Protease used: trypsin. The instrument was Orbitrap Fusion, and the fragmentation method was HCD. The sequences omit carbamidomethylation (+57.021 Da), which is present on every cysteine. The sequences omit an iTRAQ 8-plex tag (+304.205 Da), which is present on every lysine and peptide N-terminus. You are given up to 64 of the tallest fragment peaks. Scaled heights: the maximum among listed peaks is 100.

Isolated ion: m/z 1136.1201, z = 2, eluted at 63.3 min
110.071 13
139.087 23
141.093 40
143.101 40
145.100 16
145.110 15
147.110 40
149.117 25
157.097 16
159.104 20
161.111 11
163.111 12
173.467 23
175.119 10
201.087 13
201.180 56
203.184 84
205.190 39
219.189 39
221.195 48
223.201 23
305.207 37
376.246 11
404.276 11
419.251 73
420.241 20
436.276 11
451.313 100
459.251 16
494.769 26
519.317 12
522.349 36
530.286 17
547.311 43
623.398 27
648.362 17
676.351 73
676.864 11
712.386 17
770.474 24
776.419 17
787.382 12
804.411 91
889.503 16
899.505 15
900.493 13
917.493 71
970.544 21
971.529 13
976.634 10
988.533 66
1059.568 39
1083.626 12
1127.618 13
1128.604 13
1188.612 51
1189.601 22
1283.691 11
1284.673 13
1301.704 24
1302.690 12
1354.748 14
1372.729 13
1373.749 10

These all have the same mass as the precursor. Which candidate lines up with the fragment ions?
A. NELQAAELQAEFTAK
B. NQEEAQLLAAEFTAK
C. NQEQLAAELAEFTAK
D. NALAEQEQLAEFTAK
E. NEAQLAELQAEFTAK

Candidate C.

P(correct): 99%
Ions assigned: 201.09 -> int. AE | 419.25 -> b(1)+ | 451.31 -> y(1)+ | 519.32 -> a(2)+ | 522.35 -> y(2)+ | 530.29 -> b(2)-NH3+ | 547.31 -> b(2)+ | 623.40 -> y(3)+ | 648.36 -> a(3)+ | 676.35 -> b(3)+ | 770.47 -> y(4)+ | 776.42 -> a(4)+ | 787.38 -> b(4)-NH3+ | 804.41 -> b(4)+ | 889.50 -> a(5)+ | 899.51 -> y(5)+ | 917.49 -> b(5)+ | 970.54 -> y(6)+ | 988.53 -> b(6)+ | 1059.57 -> b(7)+ | 1083.63 -> y(7)+ | 1127.62 -> parent-NH3++ | 1188.61 -> b(8)+ | 1283.69 -> y(9)+ | 1284.67 -> b(9)-NH3+ | 1301.70 -> b(9)+ | 1354.75 -> y(10)+ | 1372.73 -> b(10)+